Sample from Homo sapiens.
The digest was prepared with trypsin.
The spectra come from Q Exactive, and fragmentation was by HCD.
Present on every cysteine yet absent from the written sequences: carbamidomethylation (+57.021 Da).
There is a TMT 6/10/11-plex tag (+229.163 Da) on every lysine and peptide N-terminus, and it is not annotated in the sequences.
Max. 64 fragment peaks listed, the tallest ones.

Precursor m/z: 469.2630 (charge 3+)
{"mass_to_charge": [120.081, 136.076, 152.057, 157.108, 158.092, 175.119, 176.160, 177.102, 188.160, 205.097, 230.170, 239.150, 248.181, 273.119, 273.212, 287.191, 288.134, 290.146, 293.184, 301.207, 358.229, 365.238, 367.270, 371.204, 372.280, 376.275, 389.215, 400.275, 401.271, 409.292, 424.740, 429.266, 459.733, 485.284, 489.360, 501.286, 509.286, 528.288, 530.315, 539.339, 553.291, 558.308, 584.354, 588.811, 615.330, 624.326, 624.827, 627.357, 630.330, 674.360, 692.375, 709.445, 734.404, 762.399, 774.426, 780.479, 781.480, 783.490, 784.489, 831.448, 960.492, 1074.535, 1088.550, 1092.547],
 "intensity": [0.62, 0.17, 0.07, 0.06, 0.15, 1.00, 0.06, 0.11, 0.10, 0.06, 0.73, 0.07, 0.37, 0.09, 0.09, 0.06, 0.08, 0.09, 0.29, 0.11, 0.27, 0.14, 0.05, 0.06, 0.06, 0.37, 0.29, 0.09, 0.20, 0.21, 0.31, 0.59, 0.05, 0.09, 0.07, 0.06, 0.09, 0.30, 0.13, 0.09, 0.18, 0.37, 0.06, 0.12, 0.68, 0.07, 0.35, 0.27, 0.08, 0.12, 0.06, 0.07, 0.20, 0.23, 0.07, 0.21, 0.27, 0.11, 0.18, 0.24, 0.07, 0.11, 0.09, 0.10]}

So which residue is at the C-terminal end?
Arginine, i.e. R.

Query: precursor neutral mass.
1404.767 Da, obtained as 3 × (m/z − 1.00728).

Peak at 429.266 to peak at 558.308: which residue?
A difference of 129.042 is observed; it matches glutamate (E), residue mass 129.043.

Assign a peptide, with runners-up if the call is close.
AGAEGFVRVDR [high, 99%]

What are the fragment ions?
120.081 = immonium F, 157.108 = y1-H2O, 158.092 = y1-NH3, 175.119 = y1, 177.102 = int(GF-CO), 205.097 = int(GF), 230.170 = intact tag, 273.119 = y2-NH3, 273.212 = a1, 290.146 = y2, 301.207 = b1, 358.229 = b2, 371.204 = y3-H2O, 389.215 = y3, 401.271 = a3, 424.740 = y7++, 429.266 = b3, 509.286 = b8++, 528.288 = y4-NH3, 530.315 = a4, 553.291 = y10++, 558.308 = b4, 615.330 = b5, 627.357 = y5-NH3, 734.404 = a6, 762.399 = b6, 774.426 = y6-NH3, 831.448 = y7-NH3, 960.492 = y8-NH3, 1088.550 = y10-NH3

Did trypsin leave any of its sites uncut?
1 left uncut: after R8.

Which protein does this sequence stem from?
Protein HTATIP2 (HTATIP2, Q9BUP3), residues 99 to 109.

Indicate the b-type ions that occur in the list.
b1, b2, b3, b4, b5, b6 and b8.

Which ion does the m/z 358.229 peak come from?
The peak at m/z 358.229 belongs to b2, i.e. the first 2 residues (AG), charge 1+.